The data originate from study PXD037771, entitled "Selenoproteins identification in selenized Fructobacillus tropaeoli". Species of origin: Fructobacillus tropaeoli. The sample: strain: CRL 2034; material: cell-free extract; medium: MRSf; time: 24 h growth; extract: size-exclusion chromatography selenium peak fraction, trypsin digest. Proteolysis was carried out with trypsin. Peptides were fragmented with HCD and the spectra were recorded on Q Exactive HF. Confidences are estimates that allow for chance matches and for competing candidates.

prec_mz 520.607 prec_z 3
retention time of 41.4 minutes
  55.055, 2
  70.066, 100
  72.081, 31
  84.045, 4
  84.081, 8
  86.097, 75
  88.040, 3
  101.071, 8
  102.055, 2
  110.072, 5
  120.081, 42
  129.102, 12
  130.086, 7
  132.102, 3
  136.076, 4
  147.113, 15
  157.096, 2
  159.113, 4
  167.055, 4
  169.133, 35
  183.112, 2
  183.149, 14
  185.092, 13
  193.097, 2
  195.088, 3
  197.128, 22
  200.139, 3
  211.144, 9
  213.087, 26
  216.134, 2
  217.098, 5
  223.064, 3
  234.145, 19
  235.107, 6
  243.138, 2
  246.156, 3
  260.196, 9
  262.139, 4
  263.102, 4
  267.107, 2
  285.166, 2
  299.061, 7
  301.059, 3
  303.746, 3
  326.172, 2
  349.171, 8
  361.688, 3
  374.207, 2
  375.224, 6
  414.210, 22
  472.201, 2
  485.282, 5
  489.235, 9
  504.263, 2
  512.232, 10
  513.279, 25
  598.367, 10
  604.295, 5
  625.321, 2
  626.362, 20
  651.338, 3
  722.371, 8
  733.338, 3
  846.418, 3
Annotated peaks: y1 (147.113), y2 (234.145), y3 (349.171), y4 (512.232), y5 (625.321), y6 (722.371), y6++ (361.688), b2 (285.166), b3 (414.210), b4 (513.279), b5 (626.362), y1-H2O (129.102), y1-NH3 (130.086), y2-H2O (216.134), a4 (485.282), a5 (598.367), int. LP-CO (183.149), int. PD-CO (185.092), int. LP (211.144), int. PD (213.087), int. LPD (326.172), int. PIY (374.207), int. DPIY (489.235), imm P (70.066), imm V (72.081), imm E-H2O (84.045), imm K-NH3 (84.081), imm L/I (86.097), imm D (88.040), imm Q (101.071), imm E (102.055), imm Y (136.076)
Putative IDs:
1. RQEVLPDPIYN[Deamidated]SK: 99%
PTMs: deamidation on N11 | Share of listed intensity explained: 70% | Cleavages seen: 10 of 12 | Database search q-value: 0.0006 | Organism: Fructobacillus tropaeoli | Precursor neutral mass: 1558.799 Da | Residues the ladder does not order: R1-Q2, P6-D7